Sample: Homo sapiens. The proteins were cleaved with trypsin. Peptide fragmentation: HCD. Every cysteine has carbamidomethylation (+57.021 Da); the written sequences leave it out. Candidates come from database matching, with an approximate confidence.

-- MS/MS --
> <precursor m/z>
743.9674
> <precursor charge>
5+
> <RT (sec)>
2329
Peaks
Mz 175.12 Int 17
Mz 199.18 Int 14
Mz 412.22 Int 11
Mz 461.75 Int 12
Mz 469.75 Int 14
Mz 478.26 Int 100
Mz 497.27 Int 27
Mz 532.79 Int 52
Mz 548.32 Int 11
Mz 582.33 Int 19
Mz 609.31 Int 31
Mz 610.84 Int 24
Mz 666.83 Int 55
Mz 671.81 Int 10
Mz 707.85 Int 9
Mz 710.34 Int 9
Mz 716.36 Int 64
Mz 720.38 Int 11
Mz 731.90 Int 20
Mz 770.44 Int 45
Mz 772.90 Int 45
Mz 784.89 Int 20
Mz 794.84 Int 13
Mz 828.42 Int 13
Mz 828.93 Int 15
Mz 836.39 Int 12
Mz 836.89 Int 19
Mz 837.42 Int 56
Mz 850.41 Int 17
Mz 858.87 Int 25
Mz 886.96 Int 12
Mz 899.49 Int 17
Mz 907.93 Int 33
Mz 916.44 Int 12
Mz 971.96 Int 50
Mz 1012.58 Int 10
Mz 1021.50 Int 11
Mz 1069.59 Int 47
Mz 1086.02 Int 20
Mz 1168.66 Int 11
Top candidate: LLPERKEVEETDEMDQVELVDFDPNQERRR isolated at M+1 (fairly confident)
Formula: C156H252N46O57S
Monoisotopic mass: 3713.7955 Da
Share of listed intensity explained: 60%
Backbone bonds with an ion: 12 of 29
Source protein: DnaJ homolog subfamily A member 1 (DNAJA1, P31689)
Protein's organism: Homo sapiens
Observed mass: 3714.801 Da (M+1 peak)
Order taken from the database: L1-D12, F22-D23, P24-R29
Annotated peaks: y1 (175.12) | y7++ (478.26) | y9++ (609.31) | y10++ (666.83) | y11++ (716.36) | y12++ (772.90) | y13++ (837.42) | y14++ (886.96) | b12++ (720.38) | b13++ (784.89) | b14++ (850.41) | b15++ (907.93) | b16++ (971.96) | b17++ (1021.50) | b18++ (1086.02) | y7-NH3++ (469.75) | y11-NH3++ (707.85) | y13-H2O++ (828.42) | a2 (199.18) | y13-H2O++ iso1 (828.93)